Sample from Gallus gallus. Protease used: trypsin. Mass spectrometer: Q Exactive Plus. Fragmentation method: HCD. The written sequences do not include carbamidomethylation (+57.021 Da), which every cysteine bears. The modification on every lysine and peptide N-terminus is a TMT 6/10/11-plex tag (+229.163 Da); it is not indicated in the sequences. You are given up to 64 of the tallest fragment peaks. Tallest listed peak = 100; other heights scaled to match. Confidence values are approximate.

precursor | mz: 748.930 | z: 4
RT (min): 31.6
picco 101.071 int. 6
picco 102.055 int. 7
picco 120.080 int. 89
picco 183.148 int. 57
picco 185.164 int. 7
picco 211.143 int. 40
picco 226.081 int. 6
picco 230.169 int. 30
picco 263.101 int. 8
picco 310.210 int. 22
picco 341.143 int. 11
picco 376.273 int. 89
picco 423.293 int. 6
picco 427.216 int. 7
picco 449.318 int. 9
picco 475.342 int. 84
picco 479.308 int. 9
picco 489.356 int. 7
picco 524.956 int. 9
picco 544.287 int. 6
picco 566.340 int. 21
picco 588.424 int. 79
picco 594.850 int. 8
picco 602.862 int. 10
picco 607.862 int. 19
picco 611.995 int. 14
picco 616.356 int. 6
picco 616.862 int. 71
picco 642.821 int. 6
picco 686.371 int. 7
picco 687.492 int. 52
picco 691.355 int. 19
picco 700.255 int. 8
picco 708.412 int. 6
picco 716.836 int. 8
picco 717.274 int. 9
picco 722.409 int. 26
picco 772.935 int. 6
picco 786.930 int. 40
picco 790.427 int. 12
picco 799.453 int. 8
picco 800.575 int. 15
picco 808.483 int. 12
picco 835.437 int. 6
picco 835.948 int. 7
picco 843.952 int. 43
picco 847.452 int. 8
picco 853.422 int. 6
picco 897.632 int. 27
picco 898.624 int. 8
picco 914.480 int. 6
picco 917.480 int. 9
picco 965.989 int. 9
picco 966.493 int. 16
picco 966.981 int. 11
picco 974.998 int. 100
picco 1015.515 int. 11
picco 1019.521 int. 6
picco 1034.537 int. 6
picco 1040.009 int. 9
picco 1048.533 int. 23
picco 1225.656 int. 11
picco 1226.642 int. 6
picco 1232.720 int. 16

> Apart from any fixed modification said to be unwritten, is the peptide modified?
Negative.

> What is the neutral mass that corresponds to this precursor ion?
Multiplying (m/z − 1.00728) by 4 gives a neutral mass of 2991.691 Da.

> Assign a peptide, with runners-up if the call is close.
IKQESSTPNENFDFPIVIVK
Chance of being right: 99%

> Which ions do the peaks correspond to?
y1 = 376.27, y2 = 475.34, y3 = 588.42, y4 = 687.49, y5 = 800.58, y6 = 897.63, y6++ = 449.32, b4++ = 479.31, b6++ = 566.34, b7 = 1232.72, b7++ = 616.86, b9++ = 722.41, b10++ = 786.93, b11++ = 843.95, b12++ = 917.48, b13++ = 975.00, b14++ = 1048.53, b7-H2O++ = 607.86, b11-NH3++ = 835.44, b13-H2O++ = 965.99, b13-NH3++ = 966.49, int PI-CO = 183.15, int PI = 211.14, int FD = 263.10, int PIV = 310.21, int PNE = 341.14, int PIVI = 423.29, imm(Q) = 101.07, imm(E) = 102.06, imm(F) = 120.08, cleaved tag = 230.17
Apparently also in the isolation window: QADFVQTPITDIFGGHIR [z=3] - b3 = 544.29, y6 = 686.37, b4 = 691.36, b5 = 790.43, y7 = 799.45, y8 = 914.48, y11 = 1225.66